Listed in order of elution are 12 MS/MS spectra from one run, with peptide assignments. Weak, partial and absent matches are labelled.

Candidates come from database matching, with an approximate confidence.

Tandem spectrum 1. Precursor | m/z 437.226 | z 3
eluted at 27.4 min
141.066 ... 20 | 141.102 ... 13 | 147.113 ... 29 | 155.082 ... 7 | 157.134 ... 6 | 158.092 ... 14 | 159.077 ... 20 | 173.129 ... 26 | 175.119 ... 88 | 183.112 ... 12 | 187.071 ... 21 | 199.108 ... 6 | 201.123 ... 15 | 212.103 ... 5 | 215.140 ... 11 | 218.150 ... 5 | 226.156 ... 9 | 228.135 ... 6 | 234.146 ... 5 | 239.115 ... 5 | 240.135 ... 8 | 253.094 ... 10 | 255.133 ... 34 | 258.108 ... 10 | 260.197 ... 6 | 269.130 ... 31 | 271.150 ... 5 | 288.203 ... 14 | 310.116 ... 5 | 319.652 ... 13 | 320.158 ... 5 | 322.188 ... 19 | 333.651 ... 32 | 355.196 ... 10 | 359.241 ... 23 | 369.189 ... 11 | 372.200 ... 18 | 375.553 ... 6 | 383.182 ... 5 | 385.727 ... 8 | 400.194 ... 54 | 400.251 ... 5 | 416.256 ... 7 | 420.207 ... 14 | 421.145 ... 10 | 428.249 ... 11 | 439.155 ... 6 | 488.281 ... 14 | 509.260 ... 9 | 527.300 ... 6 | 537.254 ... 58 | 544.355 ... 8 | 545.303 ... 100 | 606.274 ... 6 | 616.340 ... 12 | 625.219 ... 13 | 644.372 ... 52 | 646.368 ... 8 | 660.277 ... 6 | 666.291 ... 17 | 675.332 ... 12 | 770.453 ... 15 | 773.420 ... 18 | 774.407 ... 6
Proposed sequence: RNEHEVGEAIR 0.99
Peaks accounted for:
ion	m/z
y1-NH3	158.092
internal GE-CO	159.077
y1	175.119
internal GE	187.071
internal GEA	258.108
b4 2+	269.130
b2	271.150
y2	288.203
b5 2+	333.651
y3	359.241
a3	372.200
b6 2+	383.182
b3	400.194
y4	488.281
a4	509.260
y5-H2O	527.300
b4	537.254
y5	545.303
y6	644.372
b5	666.291
y7	773.420

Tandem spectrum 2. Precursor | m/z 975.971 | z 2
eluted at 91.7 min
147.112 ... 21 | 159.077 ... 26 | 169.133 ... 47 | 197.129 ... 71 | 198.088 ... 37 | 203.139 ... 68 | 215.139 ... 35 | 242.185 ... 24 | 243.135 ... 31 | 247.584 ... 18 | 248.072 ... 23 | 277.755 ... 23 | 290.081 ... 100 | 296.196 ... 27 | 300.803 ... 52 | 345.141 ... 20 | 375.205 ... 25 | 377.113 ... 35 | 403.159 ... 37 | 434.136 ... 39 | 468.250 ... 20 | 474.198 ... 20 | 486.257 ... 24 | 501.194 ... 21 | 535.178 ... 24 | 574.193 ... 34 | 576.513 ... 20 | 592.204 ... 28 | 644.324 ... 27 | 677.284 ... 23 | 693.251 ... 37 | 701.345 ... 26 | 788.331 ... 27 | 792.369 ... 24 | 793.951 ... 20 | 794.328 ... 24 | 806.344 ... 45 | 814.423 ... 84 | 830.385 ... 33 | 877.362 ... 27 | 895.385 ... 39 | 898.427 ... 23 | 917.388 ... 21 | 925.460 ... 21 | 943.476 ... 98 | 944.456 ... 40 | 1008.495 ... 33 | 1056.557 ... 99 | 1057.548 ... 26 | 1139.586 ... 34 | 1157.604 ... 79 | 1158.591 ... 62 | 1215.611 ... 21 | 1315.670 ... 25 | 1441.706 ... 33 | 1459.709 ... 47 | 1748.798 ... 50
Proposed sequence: IKEDGTGIELTGTGSC(cam)EIA 0.99
Peaks accounted for:
ion	m/z
internal GT	159.077
internal LT-H2O	197.129
y2	203.139
internal LT	215.139
b2	242.185
internal IE	243.135
internal SC(cam)	248.072
internal C(cam)E	290.081
internal SC(cam)E	377.113
internal GSC(cam)E	434.136
b4-H2O	468.250
y4-H2O	474.198
b4	486.257
b6	644.324
b7	701.345
y8	794.328
b8	814.423
y9-H2O	877.362
y9	895.385
b9-H2O	925.460
b9	943.476
b10	1056.557
b11-H2O	1139.586
b11	1157.604
b13	1315.670
b15-H2O	1441.706
b15	1459.709
b17	1748.798

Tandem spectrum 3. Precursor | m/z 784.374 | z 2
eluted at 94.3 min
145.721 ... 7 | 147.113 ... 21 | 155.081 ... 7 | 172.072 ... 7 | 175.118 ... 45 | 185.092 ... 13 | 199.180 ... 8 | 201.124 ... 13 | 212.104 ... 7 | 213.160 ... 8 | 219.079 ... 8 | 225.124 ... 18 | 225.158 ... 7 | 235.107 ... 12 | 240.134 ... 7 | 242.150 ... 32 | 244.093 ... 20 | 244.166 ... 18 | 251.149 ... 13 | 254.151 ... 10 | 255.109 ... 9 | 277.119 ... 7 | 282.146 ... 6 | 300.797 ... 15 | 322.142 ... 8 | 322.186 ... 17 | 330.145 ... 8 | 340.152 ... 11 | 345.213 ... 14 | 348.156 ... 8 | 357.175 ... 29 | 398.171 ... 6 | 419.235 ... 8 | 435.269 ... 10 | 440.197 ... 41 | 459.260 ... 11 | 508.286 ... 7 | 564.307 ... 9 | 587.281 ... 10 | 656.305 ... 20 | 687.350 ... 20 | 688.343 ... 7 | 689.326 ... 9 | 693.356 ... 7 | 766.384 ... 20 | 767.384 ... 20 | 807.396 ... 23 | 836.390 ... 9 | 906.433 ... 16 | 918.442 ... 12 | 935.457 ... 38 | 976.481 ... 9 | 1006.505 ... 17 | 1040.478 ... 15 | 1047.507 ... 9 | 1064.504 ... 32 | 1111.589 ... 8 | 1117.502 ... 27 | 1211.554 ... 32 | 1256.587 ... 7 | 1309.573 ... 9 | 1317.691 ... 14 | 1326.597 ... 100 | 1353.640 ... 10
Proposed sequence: IQDFQ(deam)QNEELFR 0.99
Peaks accounted for:
ion	m/z
y1	175.118
b2-NH3	225.124
b2	242.150
internal QD	244.093
internal FQ(deam)	277.119
y2	322.186
b3-NH3	340.152
b3	357.175
y3	435.269
y4	564.307
y5	693.356
y6	807.396
y7-NH3	918.442
y7	935.457
y8	1064.504
y9	1211.554
y10-NH3	1309.573
y10	1326.597

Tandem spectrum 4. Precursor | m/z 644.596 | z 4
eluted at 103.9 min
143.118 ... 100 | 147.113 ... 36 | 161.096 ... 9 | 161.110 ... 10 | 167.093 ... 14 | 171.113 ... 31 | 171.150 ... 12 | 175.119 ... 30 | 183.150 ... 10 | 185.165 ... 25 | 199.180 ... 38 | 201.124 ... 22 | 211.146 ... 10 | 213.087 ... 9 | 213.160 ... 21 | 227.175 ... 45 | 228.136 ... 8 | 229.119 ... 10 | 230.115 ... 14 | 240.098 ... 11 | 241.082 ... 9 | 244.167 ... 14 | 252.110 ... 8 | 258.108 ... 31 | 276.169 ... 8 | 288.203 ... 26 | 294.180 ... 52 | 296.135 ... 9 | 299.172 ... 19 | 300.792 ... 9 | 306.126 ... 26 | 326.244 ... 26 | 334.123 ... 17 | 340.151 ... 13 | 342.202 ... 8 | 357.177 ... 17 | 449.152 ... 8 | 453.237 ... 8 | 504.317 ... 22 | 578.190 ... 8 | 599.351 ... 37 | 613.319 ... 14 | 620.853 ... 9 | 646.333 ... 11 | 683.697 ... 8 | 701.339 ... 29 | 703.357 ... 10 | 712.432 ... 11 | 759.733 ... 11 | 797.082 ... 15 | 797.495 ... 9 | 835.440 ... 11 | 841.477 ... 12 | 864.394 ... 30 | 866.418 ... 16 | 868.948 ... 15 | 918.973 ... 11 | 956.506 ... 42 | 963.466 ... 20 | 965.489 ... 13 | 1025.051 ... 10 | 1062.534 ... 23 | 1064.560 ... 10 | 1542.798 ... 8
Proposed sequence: AVQEVLVTH(cam)GEDTADRPPVPIFK 0.30
Peaks accounted for:
ion	m/z
a2	143.118
y1	147.113
b2	171.113
y2-H2O	276.169
y2	294.180
b3	299.172
internal EVL	342.202
internal VQE	357.177
y4	504.317
y11 2+	620.853
y18 3+	683.697
y20 3+	759.733
y7	797.495
y22 3+	835.440
y16 2+	918.973
y18 2+	1025.051

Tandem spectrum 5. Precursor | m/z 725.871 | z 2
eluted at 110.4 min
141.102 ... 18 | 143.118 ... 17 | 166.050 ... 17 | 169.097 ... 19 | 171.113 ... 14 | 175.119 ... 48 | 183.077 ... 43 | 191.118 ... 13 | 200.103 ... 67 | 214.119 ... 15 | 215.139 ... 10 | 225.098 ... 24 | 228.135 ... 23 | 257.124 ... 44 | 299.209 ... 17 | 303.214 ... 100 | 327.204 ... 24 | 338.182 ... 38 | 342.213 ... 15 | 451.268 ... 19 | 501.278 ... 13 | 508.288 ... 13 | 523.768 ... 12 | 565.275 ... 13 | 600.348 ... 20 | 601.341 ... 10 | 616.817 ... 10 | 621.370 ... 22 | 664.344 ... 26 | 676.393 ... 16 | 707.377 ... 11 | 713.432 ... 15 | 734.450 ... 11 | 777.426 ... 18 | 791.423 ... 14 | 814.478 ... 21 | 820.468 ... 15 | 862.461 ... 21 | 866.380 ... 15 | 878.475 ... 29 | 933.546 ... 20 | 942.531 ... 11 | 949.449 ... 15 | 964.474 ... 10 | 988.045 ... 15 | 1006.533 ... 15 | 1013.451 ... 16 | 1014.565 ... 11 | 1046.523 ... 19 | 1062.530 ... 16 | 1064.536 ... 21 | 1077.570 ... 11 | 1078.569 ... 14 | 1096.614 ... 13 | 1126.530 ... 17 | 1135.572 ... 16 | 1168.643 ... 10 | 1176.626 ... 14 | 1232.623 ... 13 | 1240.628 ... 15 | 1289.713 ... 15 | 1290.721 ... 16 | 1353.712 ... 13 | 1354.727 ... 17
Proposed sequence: AFPAW(ox)ADTSILSR 0.75
Peaks accounted for:
ion	m/z
y1	175.119
a2	191.118
y9-H2O 2+	523.768
y11 2+	616.817
y6	676.393
y7	791.423
y8	862.461
y9-H2O	1046.523
y9	1064.536
y10	1135.572
y11	1232.623

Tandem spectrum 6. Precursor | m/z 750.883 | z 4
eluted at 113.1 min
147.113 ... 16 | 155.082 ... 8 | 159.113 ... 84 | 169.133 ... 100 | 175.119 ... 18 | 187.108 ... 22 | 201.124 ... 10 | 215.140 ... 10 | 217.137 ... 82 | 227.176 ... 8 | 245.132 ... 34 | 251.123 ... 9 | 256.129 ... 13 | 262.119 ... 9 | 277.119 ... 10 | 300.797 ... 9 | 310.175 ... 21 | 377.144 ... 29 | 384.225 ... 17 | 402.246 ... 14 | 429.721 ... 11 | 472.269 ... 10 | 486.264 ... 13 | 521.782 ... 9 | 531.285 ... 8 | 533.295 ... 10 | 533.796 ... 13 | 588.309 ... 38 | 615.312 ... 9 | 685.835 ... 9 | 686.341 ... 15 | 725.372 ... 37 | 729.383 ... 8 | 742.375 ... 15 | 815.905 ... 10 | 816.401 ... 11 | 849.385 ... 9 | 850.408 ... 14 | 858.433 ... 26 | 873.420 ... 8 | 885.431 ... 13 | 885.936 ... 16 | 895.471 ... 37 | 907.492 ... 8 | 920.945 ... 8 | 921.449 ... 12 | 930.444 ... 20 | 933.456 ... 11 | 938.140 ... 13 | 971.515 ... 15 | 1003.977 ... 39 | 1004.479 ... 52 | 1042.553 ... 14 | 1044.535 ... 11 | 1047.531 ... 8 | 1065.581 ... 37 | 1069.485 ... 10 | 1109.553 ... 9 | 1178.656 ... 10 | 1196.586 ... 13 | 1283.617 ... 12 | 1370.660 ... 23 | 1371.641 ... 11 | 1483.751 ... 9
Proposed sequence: VTLSGDVGELASGDPGLDDLDAALNNLEVK via the M+3 peak 0.55
Peaks accounted for:
ion	m/z
y1	147.113
b2	201.124
y29 4+	725.372
b8	729.383
b9	858.433
b10	971.515
b11	1042.553
b14-H2O	1283.617

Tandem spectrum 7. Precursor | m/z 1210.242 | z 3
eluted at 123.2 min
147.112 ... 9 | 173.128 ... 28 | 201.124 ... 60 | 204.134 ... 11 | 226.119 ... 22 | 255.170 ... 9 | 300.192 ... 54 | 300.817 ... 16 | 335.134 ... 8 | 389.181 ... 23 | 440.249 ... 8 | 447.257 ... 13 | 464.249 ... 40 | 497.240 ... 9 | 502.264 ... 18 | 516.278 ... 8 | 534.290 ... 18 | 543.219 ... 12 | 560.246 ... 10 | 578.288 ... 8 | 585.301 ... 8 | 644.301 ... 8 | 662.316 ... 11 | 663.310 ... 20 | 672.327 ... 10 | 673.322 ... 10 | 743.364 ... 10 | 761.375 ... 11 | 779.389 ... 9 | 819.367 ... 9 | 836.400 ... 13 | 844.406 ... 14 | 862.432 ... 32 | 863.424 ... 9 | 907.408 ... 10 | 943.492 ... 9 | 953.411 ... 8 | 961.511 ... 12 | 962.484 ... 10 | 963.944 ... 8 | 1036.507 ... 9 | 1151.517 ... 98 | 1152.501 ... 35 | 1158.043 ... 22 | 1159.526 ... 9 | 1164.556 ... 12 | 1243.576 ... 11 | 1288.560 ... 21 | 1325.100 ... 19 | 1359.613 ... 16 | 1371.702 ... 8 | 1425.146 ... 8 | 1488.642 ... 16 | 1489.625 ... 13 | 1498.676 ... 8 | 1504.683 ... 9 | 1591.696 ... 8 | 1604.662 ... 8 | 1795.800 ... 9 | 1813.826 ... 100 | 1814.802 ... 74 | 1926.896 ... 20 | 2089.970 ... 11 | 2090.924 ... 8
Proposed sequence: SLVFSSSATVYGNPQYLPLDEAHPTGGC(cam)TNPYGK via the M+1 peak 0.99
Peaks accounted for:
ion	m/z
y1	147.112
a2	173.128
b2	201.124
y2	204.134
internal PQ	226.119
b3	300.192
internal YGN	335.134
internal PQY	389.181
b4	447.257
y4	464.249
internal PQYL	502.264
b5-H2O	516.278
b5	534.290
y5	578.288
y6-NH3	662.316
internal PLDEAH	663.310
b8-H2O	761.375
b8	779.389
b9-H2O	862.432
y17 2+	907.408
y9	953.411
b10-H2O	961.511
y18 2+	963.944
y11	1151.517
y21 2+	1158.043
y23 2+	1243.576
y12	1288.560
y24 2+	1325.100
y13	1359.613
y26 2+	1425.146
y14	1488.642
y17-H2O	1795.800
y17	1813.826
y18	1926.896
y19	2089.970

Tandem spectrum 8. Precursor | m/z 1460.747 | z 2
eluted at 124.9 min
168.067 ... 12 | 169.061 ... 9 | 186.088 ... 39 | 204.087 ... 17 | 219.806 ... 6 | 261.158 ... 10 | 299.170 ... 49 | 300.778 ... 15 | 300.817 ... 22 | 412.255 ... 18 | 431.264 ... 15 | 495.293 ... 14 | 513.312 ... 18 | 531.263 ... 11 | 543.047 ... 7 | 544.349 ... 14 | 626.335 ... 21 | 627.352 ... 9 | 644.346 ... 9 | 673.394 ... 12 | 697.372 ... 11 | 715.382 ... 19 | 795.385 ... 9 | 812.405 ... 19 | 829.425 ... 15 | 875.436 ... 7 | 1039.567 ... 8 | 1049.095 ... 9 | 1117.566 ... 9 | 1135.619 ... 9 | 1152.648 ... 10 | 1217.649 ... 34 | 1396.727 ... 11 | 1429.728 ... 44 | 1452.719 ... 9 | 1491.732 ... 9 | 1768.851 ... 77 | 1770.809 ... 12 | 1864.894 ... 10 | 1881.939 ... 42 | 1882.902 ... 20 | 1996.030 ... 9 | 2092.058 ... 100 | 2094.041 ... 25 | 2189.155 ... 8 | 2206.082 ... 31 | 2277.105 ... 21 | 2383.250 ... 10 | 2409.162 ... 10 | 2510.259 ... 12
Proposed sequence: GQILTMANPIIGN(-nh3)GGAPDTTARDELGLNK 0.70
Peaks accounted for:
ion	m/z
b2-NH3	169.061
b2	186.088
y2	261.158
b3	299.170
b4	412.255
y4	431.264
b5-H2O	495.293
b5	513.312
y5	544.349
b6-H2O	626.335
b6	644.346
y6	673.394
b7-H2O	697.372
b7	715.382
b8-NH3	812.405
b8	829.425
b10	1039.567
b11-NH3	1135.619
b11	1152.648
y11	1217.649
y13	1429.728
y18	1768.851
y19-NH3	1864.894
y19	1881.939
y21	2092.058
y22	2206.082

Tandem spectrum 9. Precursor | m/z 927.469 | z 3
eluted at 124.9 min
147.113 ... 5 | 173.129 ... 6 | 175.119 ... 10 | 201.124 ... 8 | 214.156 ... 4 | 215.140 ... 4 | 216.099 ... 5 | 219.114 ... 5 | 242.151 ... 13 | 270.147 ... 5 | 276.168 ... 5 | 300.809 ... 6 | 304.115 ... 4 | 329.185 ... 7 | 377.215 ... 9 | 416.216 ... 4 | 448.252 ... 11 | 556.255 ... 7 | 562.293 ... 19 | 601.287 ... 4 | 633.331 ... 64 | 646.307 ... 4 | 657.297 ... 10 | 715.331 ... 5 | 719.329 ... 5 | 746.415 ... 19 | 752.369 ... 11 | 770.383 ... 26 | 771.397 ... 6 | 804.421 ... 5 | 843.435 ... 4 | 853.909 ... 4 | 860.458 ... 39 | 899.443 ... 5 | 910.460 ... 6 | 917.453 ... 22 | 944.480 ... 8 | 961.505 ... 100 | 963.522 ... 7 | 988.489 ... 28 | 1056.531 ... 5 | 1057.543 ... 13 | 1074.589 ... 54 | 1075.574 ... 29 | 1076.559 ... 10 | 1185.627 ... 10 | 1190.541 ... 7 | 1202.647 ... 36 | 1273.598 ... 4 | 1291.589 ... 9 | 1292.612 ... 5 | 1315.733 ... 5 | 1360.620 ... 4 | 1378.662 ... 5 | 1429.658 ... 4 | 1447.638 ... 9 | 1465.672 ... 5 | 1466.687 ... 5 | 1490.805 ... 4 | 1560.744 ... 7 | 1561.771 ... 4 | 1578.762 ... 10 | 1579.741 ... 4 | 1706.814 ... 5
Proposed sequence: FAAEHTIFASN(deam)TSSLQITNIANATTR 0.95
Peaks accounted for:
ion	m/z
internal SL-CO	173.129
y1	175.119
internal SL	201.124
internal LQ-CO	214.156
internal TI	215.140
internal TN	216.099
b2	219.114
internal LQ	242.151
y2	276.168
internal SN(deam)T	304.115
internal SLQ	329.185
y3	377.215
internal SSLQ	416.216
y4	448.252
b5	556.255
y5	562.293
y6	633.331
b12 2+	646.307
b6	657.297
y7	746.415
b7-H2O	752.369
b7	770.383
y8-NH3	843.435
b16 2+	853.909
y8	860.458
b8-H2O	899.443
b17 2+	910.460
b8	917.453
y9-NH3	944.480
y9	961.505
b9	988.489
y10	1074.589
y11-NH3	1185.627
b11	1190.541
y11	1202.647
b12-H2O	1273.598
b12	1291.589
y12	1315.733
b13-H2O	1360.620
b14-H2O	1447.638
b14	1465.672
b14 iso1	1466.687
b15-H2O	1560.744
b15	1578.762
b16	1706.814

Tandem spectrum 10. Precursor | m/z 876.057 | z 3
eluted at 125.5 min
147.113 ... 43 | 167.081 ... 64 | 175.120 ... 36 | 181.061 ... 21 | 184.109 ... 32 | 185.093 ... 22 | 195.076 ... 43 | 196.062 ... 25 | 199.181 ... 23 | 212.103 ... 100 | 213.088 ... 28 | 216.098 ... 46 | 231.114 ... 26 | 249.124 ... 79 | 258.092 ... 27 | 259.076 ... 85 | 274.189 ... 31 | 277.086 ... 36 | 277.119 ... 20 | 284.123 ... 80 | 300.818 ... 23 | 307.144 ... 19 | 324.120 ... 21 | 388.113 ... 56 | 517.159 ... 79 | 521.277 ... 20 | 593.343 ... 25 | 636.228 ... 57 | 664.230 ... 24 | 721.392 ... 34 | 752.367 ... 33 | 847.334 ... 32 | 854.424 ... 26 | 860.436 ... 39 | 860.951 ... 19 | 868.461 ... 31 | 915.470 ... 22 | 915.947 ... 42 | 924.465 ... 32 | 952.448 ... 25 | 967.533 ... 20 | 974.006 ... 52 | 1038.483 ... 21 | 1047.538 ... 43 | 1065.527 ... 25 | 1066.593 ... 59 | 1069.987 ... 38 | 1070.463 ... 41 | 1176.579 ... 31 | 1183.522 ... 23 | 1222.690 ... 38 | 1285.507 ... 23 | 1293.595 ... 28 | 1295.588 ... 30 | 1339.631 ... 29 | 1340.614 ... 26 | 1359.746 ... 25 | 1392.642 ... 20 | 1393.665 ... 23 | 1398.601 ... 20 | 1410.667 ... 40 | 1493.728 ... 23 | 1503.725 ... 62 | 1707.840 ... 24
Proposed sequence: EFPNPEM(ox)FDPGHFLDEN(deam)GNFKK 0.80
Peaks accounted for:
ion	m/z
y1	147.113
a2	249.124
b2	277.119
y5	593.343
y13 2+	752.367
y8	952.448
y9	1065.527
y18 2+	1069.987
y13	1503.725

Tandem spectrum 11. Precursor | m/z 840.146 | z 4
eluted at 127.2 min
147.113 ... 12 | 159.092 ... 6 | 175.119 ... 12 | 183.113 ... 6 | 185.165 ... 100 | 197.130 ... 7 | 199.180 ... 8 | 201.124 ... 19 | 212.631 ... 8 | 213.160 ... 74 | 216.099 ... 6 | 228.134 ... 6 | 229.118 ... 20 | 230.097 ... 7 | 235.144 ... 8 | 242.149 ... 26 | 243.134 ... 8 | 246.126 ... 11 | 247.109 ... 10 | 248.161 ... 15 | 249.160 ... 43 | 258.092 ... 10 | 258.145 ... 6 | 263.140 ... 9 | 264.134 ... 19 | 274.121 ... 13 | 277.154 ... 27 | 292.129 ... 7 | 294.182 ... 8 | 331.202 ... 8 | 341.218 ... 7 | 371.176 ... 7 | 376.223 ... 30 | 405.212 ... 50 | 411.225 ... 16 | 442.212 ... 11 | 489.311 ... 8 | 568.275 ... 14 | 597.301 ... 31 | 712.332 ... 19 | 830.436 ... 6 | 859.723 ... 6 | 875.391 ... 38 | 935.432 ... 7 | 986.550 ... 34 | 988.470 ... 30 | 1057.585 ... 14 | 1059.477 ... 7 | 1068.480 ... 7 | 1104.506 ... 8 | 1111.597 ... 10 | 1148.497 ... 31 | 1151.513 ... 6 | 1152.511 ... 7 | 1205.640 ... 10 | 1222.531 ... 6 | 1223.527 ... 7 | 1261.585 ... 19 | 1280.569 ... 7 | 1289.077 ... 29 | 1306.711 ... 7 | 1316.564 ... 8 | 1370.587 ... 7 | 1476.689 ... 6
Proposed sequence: IVYLQYPC(cam)LAPHHQC(cam)SQLC(cam)LYDWYTK via the M+1 peak 0.85; or IVYLQ(deam)YPC(cam)LAPHHQC(cam)SQLC(cam)LYDWYTK 0.10
Deamidation and a 13C precursor both add about 1 Da.
Peaks accounted for, assuming the first:
ion	m/z
y1	147.113
immonium W	159.092
a2	185.165
b2	213.160
internal SQ	216.099
internal PC(cam)-CO	230.097
internal VY-CO	235.144
internal LQ	242.149
internal C(cam)L-CO	246.126
y2	248.161
internal YL-CO	249.160
internal PC(cam)	258.092
internal VY	263.140
internal QY-CO	264.134
internal C(cam)L	274.121
internal YL	277.154
internal QY	292.129
internal PC(cam)L	371.176
b3	376.223
internal YLQ	405.212
y3	411.225
internal PC(cam)LA	442.212
b4	489.311
internal YLQY	568.275
y4	597.301
y5	712.332
y20 3+	859.723
y6	875.391
y7	988.470
y16-H2O 2+	1059.477
y16 2+	1068.480
y8	1148.497
y18-H2O 2+	1151.513
y9	1261.585
y20-NH3 2+	1280.569
y20 2+	1289.077
y21 2+	1370.587
y11	1476.689

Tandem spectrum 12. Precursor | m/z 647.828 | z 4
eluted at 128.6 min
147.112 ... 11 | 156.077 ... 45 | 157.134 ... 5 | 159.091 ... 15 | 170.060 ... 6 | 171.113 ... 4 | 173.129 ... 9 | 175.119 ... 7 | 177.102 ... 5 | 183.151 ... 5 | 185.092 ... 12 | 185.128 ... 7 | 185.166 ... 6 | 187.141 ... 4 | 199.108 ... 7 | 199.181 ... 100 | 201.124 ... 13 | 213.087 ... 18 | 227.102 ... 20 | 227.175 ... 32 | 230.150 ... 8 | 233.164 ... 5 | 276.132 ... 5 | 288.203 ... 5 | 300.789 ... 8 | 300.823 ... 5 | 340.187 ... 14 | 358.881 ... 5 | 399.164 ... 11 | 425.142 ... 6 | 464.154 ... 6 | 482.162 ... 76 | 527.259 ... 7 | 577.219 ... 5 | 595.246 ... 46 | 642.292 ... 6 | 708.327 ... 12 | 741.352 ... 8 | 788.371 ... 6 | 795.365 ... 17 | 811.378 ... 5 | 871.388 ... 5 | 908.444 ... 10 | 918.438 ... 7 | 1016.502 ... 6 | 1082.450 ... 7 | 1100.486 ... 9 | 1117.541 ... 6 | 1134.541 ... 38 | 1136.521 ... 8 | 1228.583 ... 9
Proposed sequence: LLPDWKDVEETKPELSLLGD(-h2o)GDH 0.50; or LLPDWKDVEETKPELSLLGDGD(-h2o)H 0.40
Positional isomers that this scan does not fully resolve.
Peaks accounted for, assuming the first:
ion	m/z
y1	156.077
immonium W	159.091
internal LG	171.113
internal LS-CO	173.129
internal PD-CO	185.092
internal PE-CO	199.108
a2	199.181
internal LS	201.124
internal PD	213.087
internal PE	227.102
b2	227.175
internal TK	230.150
internal PEL	340.187
internal PDW	399.164
y4	425.142
y5-H2O	464.154
y5	482.162
internal PDWK	527.259
y6	595.246
internal PDWKD	642.292
y7	708.327
internal PDWKDV	741.352
y8	795.365
y9	908.444
y17 2+	918.438
y11	1134.541

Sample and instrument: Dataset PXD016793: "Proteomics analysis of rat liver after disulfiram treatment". Sampled organism(s): Rattus norvegicus. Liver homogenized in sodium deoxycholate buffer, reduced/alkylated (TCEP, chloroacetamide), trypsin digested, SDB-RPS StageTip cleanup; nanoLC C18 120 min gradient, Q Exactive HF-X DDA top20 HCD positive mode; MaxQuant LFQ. Experimental condition: strain: Sprague-Dawley; material: liver; treatment: disulfiram; dose: 100 mg/kg body weight; medium: standard diet; time: 12 weeks. The proteins had been digested by trypsin. The fragments were produced by HCD.